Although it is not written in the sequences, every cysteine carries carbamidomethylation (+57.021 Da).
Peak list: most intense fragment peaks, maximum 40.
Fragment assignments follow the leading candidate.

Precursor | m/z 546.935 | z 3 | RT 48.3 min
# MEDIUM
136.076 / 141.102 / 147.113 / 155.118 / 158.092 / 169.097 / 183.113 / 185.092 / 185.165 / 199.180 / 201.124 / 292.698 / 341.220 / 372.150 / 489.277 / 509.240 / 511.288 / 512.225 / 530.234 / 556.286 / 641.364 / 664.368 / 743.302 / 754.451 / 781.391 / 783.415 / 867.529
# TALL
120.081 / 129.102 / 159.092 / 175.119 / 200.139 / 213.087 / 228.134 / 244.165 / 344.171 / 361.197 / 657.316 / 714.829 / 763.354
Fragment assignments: 175.119: y1, 489.277: y4, 783.415: y6, 556.286: y9++, 657.316: y11++, 714.829: y12++, 763.354: y13++, 509.240: y13+++, 158.092: y1-NH3, 120.081: imm. F
Best hit: LPDSDRGDFFQVSR (high, 99%)
Mods: none
Intensity explained: 36%
Bonds covered: 7 of 13
Protein match: Alpha-2-macroglobulin (MXAN_2974, Q1D840)
Precursor neutral mass: 1637.783 Da
Order taken from the database: S4-D5, R6-D8, Q11-S13

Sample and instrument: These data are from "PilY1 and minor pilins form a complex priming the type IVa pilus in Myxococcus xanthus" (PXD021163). organism=Myxococcus xanthus DK 1622. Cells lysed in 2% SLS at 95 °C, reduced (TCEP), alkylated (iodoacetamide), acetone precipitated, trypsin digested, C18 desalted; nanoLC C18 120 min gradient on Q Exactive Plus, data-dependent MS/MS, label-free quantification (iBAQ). Sample details: strain: DK1622 derivative. The proteins had been digested by trypsin.